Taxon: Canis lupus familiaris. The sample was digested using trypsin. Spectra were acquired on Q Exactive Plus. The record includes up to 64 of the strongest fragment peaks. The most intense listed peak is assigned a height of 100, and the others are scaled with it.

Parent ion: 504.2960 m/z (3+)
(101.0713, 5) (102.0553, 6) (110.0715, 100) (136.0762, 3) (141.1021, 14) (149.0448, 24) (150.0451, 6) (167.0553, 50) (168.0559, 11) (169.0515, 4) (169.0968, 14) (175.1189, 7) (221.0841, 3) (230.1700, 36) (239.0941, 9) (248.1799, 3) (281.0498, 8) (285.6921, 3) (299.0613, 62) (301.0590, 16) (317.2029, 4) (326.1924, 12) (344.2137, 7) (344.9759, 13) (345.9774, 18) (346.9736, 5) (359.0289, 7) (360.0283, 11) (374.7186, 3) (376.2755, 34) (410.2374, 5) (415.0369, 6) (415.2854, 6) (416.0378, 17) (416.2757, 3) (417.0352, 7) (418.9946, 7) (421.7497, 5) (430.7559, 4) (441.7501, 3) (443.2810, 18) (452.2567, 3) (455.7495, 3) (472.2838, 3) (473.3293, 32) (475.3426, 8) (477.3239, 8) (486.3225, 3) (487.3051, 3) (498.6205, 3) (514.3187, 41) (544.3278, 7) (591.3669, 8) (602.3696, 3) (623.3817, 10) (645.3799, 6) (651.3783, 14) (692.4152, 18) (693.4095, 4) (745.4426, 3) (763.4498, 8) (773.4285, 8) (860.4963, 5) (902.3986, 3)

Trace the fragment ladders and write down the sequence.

Precursor (3+) at m/z 504.2960: neutral mass 1509.866 Da.

The y ladder begins at 19.018 (water plus a proton) and is read from the C-terminus:
y1 376.2755: +357.2577 = K(+229.16)
y2 477.3239: +101.0484 = T
y3 591.3669: +114.0430 = N
y4 692.4152: +101.0483 = T
y5 763.4498: +71.0346 = A
y6 860.4963: +97.0465 = P
MH+ minus the last y ion: 650.38 = a stretch that the mass alone does not identify

Starting from a proton (1.007), the b series reads from the N-terminus:
b1 344.2137: +343.2064 = N with the terminal +229.16
b2 443.2810: +99.0673 = V
b3 514.3187: +71.0377 = A
b4 651.3783: +137.0596 = H

Matched peptide: (tmt)-NVAHPATNTK(tmt). Calculated mass: 1509.867 Da.

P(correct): 0.99
Explained peaks: 110.0715 imm H; 230.1700 cleaved tag; 326.1924 b4^2; 344.2137 b1; 374.7186 b5^2; 376.2755 y1; 410.2374 b6^2; 415.2854 a2; 421.7497 y6-H2O^2; 430.7559 y6^2; 443.2810 b2; 477.3239 y2; 486.3225 a3; 498.6205 precursor-NH3^3; 514.3187 b3; 591.3669 y3; 623.3817 a4; 651.3783 b4; 692.4152 y4; 745.4426 y5-H2O; 763.4498 y5; 860.4963 y6